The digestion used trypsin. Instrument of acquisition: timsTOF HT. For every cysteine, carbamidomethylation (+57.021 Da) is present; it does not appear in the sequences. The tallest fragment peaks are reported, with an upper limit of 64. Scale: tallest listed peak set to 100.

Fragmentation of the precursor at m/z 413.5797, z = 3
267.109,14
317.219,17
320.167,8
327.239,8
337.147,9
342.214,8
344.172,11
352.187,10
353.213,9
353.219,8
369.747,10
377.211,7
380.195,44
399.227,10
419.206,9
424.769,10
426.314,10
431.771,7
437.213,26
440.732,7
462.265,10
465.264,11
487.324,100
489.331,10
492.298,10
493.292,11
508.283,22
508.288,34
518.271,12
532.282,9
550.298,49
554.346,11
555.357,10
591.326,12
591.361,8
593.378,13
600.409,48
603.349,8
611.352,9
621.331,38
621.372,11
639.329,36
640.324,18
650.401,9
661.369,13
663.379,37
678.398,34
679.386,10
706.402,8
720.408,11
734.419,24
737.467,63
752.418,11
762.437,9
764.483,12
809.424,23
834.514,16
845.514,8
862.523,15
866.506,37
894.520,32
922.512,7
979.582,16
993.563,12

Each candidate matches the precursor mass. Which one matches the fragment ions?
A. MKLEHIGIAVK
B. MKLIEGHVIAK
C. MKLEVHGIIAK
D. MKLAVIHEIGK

A - MKLEHIGIAVK. Per candidate, the matched b and y ions number 13 for A, 5 for B, 4 for C and 5 for D.

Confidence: confident
Peak assignments: 317.22 y3, 320.17 b5(2+), 380.20 int. LEH, 437.21 int. EHIG, 487.32 y5, 508.29 int. KLEH, 554.35 y10(2+), 600.41 y6, 639.33 b5, 737.47 y7, 752.42 b6, 809.42 b7, 866.51 y8, 894.52 a8, 922.51 b8, 979.58 y9, 993.56 b9